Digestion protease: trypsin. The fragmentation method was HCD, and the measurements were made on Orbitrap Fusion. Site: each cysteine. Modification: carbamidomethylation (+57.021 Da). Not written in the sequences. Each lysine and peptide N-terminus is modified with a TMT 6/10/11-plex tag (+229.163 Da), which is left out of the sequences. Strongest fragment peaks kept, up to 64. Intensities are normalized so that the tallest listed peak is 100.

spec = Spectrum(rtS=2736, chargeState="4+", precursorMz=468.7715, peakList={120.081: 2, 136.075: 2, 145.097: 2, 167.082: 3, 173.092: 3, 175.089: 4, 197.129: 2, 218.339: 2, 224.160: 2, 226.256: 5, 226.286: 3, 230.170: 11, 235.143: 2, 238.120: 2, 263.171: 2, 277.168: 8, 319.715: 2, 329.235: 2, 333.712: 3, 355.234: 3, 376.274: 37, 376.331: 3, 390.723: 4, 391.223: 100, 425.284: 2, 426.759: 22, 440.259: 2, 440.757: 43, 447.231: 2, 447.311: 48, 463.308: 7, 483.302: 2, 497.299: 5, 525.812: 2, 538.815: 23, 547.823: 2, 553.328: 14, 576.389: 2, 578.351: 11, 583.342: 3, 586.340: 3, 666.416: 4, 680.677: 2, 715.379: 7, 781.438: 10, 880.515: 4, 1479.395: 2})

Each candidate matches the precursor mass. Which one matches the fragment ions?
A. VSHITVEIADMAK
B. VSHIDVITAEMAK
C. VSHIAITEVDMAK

Option B. Compare the matched b and y ions: 9 for A, 16 for B and 9 for C.

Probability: 99%
Annotated peaks: [(376.274, "y(1) +K"), (447.311, "y(2) +A"), (224.160, "y(2) 2+"), (578.351, "y(3) +M"), (329.235, "b(1) +V"), (553.328, "b(3) +SH"), (277.168, "b(3) 2+"), (666.416, "b(4) +I"), (333.712, "b(4) 2+"), (781.438, "b(5) +D"), (391.223, "b(5) 2+"), (880.515, "b(6) +V"), (440.757, "b(6) 2+"), (497.299, "b(7) 2+ +I"), (547.823, "b(8) 2+ +T"), (583.342, "b(9) 2+ +A"), (538.815, "b(8)-H2O 2+"), (145.097, "int TA-CO"), (173.092, "int TA"), (230.170, "cleaved tag")]